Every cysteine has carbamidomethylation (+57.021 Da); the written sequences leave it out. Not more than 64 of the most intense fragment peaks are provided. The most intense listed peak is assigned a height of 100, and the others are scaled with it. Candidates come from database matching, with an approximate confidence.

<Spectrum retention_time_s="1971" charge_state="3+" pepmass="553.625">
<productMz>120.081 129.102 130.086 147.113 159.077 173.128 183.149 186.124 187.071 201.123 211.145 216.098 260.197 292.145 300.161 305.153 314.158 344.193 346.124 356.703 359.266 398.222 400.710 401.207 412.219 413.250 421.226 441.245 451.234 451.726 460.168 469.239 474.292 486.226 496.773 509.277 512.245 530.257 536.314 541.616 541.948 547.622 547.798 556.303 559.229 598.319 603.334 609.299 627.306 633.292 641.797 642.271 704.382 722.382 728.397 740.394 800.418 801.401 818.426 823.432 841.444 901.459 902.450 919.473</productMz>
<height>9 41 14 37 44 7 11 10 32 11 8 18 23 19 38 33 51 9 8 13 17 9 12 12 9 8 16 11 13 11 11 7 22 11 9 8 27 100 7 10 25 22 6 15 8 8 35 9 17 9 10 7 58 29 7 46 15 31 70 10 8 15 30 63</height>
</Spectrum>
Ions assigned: y1 = 147.113 | y2 = 260.197 | y3 = 359.266 | y4 = 474.292 | y5 = 603.334 | y6 = 704.382 | y7 = 818.426 | y8 = 919.473 | b2 = 187.071 | b6 = 530.257 | b7 = 627.306 | b7(2+) = 314.158 | b8 = 740.394 | b9 = 841.444 | b9(2+) = 421.226 | y1-H2O = 129.102 | y1-NH3 = 130.086 | y7-H2O = 800.418 | y7-NH3 = 801.401 | y7-H2O(2+) = 400.710 | y7-NH3(2+) = 401.207 | y8-H2O = 901.459 | y8-NH3 = 902.450 | y8-H2O(2+) = 451.234 | y8-NH3(2+) = 451.726 | y10-H2O(2+) = 556.303 | b6-H2O = 512.245 | b7-H2O = 609.299 | b7-H2O(2+) = 305.153 | b8-H2O = 722.382 | b9-H2O = 823.432 | b9-H2O(2+) = 412.219 | b10-H2O(2+) = 469.239 | b13-H2O(2+) = 641.797 | a2 = 159.077 | a3 = 216.098 | parent-H2O(3+) = 547.622 | int PL-CO = 183.149 | int GK = 186.124 | int PL = 211.145 | int GKGT = 344.193 | int TED = 346.124 | int NTED = 460.168
Plausible peptides:
* DAGKGTPLTNTEDVLK, high
Mods: none; Theoretical neutral mass: 1657.8523 Da; Share of listed intensity explained: 82%

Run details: Experimental condition: run type: standard. The data were collected using HCD fragmentation. Material: synthetic peptides.